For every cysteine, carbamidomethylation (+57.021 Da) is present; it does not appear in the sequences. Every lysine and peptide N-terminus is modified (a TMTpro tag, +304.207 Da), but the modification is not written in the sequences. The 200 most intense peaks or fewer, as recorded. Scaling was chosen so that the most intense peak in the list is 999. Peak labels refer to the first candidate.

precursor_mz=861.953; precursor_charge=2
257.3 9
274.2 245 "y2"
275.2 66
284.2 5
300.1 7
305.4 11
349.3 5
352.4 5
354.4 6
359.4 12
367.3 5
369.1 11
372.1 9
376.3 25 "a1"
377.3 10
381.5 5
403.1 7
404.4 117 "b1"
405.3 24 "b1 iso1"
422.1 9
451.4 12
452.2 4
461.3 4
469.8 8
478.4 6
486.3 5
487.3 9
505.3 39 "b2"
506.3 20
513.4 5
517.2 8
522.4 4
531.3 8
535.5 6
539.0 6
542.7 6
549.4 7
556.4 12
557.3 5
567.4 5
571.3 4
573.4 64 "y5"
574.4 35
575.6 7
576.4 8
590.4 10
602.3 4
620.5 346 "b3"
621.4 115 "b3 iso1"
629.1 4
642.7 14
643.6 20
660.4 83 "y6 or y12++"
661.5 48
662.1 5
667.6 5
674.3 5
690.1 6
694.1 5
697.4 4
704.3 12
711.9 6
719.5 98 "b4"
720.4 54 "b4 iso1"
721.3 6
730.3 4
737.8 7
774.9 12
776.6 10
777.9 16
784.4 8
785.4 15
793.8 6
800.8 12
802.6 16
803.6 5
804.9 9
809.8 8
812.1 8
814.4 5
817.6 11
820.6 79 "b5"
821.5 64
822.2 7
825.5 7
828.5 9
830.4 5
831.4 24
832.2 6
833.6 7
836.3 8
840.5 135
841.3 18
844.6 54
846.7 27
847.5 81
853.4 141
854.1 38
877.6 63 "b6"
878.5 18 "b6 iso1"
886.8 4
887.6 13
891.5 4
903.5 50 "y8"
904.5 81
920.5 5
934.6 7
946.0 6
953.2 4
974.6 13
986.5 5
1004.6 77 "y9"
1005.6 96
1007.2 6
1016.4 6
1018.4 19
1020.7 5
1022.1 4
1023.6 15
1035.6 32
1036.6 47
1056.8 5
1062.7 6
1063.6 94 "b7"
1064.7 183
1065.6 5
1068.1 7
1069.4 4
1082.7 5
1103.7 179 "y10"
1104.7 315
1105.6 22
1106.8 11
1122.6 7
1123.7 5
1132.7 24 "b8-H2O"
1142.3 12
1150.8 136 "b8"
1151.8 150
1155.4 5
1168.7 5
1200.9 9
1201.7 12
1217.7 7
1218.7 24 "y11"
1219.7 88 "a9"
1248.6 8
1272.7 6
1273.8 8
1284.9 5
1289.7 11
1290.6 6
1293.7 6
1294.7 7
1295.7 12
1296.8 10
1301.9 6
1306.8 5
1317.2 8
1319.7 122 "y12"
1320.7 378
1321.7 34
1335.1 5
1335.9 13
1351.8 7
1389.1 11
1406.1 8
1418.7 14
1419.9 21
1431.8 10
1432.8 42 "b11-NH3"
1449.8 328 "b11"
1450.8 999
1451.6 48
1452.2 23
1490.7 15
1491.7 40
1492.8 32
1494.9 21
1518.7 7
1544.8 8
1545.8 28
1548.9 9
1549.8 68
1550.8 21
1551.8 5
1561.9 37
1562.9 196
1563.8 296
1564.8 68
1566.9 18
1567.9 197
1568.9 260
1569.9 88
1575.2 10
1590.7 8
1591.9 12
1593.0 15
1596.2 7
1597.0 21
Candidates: {"VTDVTGWSPSDVR": 0.99}
PTMs: only the fixed ones
Monoisotopic mass: 1721.8909 Da
Matched intensity: 31%
Precursor neutral mass: 1721.891 Da
Stretches of unproven order: P9-D11, V12-R13

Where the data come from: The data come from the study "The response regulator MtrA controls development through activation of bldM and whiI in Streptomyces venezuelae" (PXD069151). Taxon: Streptomyces venezuelae. Recorded for this sample: strain: NRRL B-65442; material: mycelium from agar colonies; time: 5 days; mixed channels: wild type and mtrA deletion, each on MYM agar and R2YE agar; genome: NZ_CP018074.1. The peptides come from proteins digested with trypsin. Spectra were recorded on Orbitrap Eclipse using CID fragmentation. Fragments were measured at unit resolution, so match them within 0.5 m/z.